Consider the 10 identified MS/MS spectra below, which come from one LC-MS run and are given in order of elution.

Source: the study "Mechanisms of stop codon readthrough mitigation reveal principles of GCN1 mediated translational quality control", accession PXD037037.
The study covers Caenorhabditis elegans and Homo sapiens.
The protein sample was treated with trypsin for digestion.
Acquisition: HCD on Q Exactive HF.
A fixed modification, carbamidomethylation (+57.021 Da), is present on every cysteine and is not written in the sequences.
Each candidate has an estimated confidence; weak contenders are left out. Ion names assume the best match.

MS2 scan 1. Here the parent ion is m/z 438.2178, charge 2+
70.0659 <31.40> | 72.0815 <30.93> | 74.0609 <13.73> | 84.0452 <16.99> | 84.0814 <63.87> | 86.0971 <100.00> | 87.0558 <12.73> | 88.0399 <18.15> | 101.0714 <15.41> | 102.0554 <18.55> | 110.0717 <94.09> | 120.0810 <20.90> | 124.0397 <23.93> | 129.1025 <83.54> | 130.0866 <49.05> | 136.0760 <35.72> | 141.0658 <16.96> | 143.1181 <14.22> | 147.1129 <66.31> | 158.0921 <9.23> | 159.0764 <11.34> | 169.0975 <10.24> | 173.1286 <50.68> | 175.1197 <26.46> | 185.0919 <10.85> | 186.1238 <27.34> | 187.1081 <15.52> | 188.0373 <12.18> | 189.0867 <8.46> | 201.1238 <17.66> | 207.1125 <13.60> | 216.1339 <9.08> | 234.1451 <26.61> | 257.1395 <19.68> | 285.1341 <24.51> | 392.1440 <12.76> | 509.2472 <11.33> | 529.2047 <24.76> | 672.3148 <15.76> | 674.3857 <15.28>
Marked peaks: y(1) 147.1129, y(2) 234.1451, b(2) 285.1341, b(4) 529.2047, y(1)-H2O 129.1025, y(1)-NH3 130.0866, y(2)-H2O 216.1339, a(2) 257.1395, FED internal 392.1440, Imm-E-H2O 84.0452, Imm-K-NH3 84.0814, Imm-L/I 86.0971, Imm-D 88.0399, Imm-E 102.0554, Imm-H 110.0717, Imm-F 120.0810
Peptide candidates:
1. HFEDISK - 98%

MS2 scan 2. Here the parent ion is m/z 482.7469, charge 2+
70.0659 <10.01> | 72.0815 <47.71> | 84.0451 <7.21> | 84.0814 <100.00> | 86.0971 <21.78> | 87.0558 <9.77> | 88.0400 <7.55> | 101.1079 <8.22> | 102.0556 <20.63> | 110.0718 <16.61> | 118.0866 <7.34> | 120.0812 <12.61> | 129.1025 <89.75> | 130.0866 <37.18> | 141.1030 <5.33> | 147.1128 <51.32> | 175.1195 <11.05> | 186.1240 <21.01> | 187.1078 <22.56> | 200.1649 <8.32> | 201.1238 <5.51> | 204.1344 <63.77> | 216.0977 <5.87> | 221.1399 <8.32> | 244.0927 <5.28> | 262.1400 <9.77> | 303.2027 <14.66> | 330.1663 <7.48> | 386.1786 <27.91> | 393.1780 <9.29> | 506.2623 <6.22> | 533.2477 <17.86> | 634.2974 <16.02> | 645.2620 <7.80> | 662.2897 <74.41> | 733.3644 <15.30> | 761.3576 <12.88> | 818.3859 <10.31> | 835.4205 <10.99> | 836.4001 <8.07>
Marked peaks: y(1) 147.1128, y(2) 204.1344, y(3) 303.2027, b(3) 386.1786, b(4) 533.2477, b(5) 662.2897, b(6) 761.3576, b(7) 818.3859, y(1)-H2O 129.1025, y(1)-NH3 130.0866, y(2)-H2O 186.1240, y(2)-NH3 187.1078, b(5)-NH3 645.2620, a(5) 634.2974, a(6) 733.3644, Imm-V 72.0815, Imm-E-H2O 84.0451, Imm-K-NH3 84.0814, Imm-N 87.0558, Imm-D 88.0400, Imm-K 101.1079, Imm-E 102.0556, Imm-F 120.0812
Peptide candidates:
1. RNDFEVGK - 99%

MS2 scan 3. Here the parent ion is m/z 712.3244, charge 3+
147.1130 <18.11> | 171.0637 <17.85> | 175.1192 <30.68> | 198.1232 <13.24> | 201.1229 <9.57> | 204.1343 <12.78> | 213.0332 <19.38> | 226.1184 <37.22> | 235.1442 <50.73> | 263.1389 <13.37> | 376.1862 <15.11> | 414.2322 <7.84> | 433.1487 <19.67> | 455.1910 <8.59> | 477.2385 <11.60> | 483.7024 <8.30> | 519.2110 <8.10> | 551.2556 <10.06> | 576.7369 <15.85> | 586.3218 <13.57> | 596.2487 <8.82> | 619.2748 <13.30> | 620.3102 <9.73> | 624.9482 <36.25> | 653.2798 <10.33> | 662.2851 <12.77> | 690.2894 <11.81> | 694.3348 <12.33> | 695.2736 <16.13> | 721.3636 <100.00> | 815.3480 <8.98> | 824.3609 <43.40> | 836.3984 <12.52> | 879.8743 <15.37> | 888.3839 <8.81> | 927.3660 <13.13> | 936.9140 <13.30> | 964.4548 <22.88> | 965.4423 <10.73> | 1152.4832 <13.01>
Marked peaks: y(1) 175.1192, y(5) 477.2385, y(7) 721.3636, y(8) 836.3984, y(10) 964.4548, y(11)++ 551.2556, y(18)++ 824.3609, y(19)++ 888.3839, y(20)++ 936.9140, y(20)+++ 624.9482, b(2) 263.1389, y(18)-H2O++ 815.3480, y(19)-NH3++ 879.8743, a(2) 235.1442, PQ-CO internal 198.1232, PQ internal 226.1184
Peptide candidates:
1. YVPQGSSNSGGHGADPFTGSGR - 90%

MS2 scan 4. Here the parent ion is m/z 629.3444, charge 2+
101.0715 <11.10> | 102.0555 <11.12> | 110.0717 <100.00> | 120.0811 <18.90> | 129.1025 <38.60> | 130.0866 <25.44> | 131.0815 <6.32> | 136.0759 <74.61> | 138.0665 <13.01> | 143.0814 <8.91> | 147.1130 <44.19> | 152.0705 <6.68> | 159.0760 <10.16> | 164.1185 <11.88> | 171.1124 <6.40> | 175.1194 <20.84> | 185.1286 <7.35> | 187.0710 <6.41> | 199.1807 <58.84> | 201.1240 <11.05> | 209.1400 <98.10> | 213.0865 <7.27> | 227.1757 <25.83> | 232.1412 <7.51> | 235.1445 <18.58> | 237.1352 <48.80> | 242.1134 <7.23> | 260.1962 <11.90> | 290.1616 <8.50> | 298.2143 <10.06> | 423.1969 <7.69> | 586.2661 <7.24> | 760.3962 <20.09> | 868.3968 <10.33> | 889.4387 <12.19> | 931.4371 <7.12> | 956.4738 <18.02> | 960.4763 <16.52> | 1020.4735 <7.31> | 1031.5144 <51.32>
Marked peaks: y(1) 175.1194, y(7) 760.3962, y(8) 889.4387, y(9) 960.4763, y(10) 1031.5144, b(2) 227.1757, b(3) 298.2143, a(2) 199.1807, Imm-Q 101.0715, Imm-E 102.0555
Peptide candidates:
1. IIAAEGEQLASR - 90%

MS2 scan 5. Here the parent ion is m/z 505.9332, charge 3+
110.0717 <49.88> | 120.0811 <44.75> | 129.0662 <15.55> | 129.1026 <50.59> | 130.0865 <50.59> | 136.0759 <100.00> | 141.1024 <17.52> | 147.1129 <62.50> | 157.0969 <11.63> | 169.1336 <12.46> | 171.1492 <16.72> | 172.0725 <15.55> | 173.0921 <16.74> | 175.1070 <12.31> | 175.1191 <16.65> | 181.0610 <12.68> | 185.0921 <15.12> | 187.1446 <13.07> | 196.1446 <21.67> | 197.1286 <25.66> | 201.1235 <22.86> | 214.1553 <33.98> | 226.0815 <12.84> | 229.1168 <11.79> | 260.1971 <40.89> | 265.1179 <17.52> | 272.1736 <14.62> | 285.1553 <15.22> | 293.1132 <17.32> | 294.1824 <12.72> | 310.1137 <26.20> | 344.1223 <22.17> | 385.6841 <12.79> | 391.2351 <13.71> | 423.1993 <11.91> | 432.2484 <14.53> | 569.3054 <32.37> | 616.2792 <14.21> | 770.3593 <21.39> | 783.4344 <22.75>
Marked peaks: y(1) 147.1129, y(2) 260.1971, y(4) 432.2484, y(5) 569.3054, y(5)++ 285.1553, y(7) 783.4344, y(1)-H2O 129.1026, y(1)-NH3 130.0865, b(2)-NH3 226.0815, b(5)-H2O 616.2792, VT internal 201.1235, EV internal 229.1168, YE-CO internal 265.1179, YE internal 293.1132, HGD internal 310.1137, IHGD internal 423.1993, Imm-H 110.0717, Imm-Y 136.0759
Peptide candidates:
1. QNYEVVTIHGDLK - 90%

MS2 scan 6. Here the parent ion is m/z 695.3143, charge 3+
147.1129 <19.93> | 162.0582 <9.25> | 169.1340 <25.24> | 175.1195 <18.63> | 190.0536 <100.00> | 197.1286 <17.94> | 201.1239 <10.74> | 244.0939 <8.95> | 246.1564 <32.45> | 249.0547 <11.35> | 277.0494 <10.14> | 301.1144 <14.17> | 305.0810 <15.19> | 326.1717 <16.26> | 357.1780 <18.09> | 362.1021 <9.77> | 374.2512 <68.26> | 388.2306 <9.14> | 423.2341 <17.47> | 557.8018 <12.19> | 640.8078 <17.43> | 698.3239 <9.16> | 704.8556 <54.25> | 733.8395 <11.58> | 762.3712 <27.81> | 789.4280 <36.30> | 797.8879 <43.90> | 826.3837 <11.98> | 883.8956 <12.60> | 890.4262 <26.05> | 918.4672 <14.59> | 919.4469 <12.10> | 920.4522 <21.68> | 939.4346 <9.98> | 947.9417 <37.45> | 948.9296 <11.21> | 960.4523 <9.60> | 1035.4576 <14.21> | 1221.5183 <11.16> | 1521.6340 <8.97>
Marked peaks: y(1) 147.1129, y(3) 374.2512, y(7)++ 423.2341, y(12)++ 704.8556, y(13)++ 762.3712, y(14)++ 797.8879, y(16)++ 890.4262, y(17)++ 947.9417, b(1) 190.0536, b(2) 305.0810, b(3) 362.1021, y(17)-NH3++ 939.4346, a(1) 162.0582, ADG internal 244.0939, DGQ internal 301.1144
Peptide candidates:
1. [Acetyl]-M[Oxidation]DGQADGMFIDRAEDARK - 99%

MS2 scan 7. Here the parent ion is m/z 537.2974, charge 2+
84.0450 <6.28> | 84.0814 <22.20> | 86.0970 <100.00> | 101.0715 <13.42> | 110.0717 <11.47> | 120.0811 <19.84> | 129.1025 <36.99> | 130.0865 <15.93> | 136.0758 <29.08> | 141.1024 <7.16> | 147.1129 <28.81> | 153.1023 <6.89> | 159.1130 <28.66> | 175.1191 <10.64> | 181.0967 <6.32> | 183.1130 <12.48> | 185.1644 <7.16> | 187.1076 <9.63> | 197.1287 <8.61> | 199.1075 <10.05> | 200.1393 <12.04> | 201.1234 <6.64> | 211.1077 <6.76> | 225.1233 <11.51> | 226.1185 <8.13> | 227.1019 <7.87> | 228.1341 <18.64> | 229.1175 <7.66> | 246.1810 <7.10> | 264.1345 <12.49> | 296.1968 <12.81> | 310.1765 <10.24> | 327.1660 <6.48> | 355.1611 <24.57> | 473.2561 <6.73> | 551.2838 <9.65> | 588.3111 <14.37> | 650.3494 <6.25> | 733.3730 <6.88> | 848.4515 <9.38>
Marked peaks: y(1) 147.1129, y(2) 246.1810, y(7) 733.3730, b(2) 228.1341, y(1)-H2O 129.1025, y(1)-NH3 130.0865, b(2)-NH3 211.1077, a(2) 200.1393, Imm-K-NH3 84.0814, Imm-L/I 86.0970
Peptide candidates:
1. LNLDADSVVK - 90%

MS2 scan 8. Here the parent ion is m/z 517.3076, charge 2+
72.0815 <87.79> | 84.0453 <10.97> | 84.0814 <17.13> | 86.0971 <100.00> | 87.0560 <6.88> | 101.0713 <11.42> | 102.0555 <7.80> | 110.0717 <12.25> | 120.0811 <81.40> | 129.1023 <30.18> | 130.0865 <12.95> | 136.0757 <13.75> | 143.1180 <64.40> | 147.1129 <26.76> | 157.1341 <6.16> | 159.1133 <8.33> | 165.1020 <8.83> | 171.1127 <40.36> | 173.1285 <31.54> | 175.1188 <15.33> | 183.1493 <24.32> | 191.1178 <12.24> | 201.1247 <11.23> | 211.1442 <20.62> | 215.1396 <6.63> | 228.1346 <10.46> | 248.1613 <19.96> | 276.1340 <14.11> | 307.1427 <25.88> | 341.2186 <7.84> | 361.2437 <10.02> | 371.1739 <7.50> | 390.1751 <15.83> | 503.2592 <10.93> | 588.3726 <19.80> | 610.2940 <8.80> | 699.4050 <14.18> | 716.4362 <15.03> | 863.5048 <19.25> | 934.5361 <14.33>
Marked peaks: y(1) 147.1129, y(2) 248.1613, y(3) 361.2437, y(5) 588.3726, y(6) 716.4362, y(7) 863.5048, y(8) 934.5361, b(2) 171.1127, y(1)-H2O 129.1023, y(1)-NH3 130.0865, y(6)-NH3 699.4050, a(2) 143.1180, IT internal 215.1396, NL internal 228.1346, FQ internal 276.1340, NLI internal 341.2186, FQN internal 390.1751, FQNL internal 503.2592, Imm-V 72.0815, Imm-Q-NH3 84.0453, Imm-K-NH3 84.0814, Imm-L/I 86.0971, Imm-N 87.0560, Imm-Q 101.0713, Imm-F 120.0811
Peptide candidates:
1. VAFQNLITK - 99%

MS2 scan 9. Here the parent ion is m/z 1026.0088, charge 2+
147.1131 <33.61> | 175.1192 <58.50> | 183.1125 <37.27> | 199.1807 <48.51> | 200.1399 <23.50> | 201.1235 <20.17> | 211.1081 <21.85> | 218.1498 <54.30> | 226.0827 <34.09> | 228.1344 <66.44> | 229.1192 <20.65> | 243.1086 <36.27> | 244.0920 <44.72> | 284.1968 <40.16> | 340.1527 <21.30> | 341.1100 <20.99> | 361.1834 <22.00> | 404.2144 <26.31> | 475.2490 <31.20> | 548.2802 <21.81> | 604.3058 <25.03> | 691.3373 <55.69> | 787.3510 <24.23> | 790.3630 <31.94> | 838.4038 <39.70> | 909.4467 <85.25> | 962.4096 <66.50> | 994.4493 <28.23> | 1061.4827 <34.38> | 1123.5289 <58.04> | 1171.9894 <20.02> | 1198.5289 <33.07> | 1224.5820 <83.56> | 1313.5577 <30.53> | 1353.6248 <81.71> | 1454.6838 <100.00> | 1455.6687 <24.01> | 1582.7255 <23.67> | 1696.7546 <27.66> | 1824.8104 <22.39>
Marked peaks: y(1) 175.1192, y(3) 361.1834, y(6) 604.3058, y(7) 691.3373, y(8) 838.4038, y(9) 909.4467, y(11) 1123.5289, y(12) 1224.5820, y(13) 1353.6248, y(14) 1454.6838, y(15) 1582.7255, y(16) 1696.7546, y(18) 1824.8104, b(3) 284.1968, a(2) 199.1807, TV-H2O internal 183.1125, TV internal 201.1235, GVA internal 228.1344, NQ internal 243.1086
Peptide candidates:
1. LIGANQTETVDAFSSGVADR - 99%

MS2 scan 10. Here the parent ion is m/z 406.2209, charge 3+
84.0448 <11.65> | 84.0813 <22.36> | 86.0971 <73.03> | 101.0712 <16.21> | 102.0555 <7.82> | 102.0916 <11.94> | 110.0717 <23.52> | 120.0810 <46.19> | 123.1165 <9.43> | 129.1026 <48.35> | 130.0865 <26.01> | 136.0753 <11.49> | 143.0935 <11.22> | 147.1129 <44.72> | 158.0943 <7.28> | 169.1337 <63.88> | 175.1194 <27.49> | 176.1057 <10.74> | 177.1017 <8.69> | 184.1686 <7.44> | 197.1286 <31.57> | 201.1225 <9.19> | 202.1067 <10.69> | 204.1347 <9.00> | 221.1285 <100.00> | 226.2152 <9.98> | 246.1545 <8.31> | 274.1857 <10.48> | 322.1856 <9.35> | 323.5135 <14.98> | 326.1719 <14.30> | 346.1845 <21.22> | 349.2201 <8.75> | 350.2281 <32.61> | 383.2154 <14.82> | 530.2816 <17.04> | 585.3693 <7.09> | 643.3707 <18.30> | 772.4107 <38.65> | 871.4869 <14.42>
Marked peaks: y(1) 175.1194, y(2) 246.1545, y(3) 383.2154, y(4) 530.2816, y(5) 643.3707, y(5)++ 322.1856, y(6) 772.4107, y(7) 871.4869, y(8)+++ 323.5135, y(1)-NH3 158.0943, a(2) 221.1285, PV-CO internal 169.1337, PV internal 197.1286, PVE internal 326.1719, Imm-E-H2O 84.0448, Imm-L/I 86.0971, Imm-E 102.0555, Imm-H 110.0717, Imm-F 120.0810
Peptide candidates:
1. TFPVELFHAR - 99%